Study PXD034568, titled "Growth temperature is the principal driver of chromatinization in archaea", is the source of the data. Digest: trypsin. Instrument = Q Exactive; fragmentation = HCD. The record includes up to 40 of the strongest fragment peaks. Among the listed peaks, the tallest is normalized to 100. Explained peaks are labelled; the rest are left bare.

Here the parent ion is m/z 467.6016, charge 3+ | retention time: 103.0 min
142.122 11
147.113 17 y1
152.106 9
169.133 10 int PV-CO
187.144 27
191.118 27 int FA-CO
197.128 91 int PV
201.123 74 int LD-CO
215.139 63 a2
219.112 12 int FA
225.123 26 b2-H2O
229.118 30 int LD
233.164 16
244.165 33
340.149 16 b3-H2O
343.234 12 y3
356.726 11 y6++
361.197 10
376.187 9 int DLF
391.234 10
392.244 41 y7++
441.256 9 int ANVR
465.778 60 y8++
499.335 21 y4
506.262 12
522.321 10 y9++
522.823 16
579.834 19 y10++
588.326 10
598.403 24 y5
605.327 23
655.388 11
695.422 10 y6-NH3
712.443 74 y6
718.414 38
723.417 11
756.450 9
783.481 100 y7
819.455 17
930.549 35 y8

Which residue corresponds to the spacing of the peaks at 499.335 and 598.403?
The two peaks differ by 99.068; this matches valine (V), residue mass 99.068.

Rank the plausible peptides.
ELDLFANVRPVK
Est. probability: 99%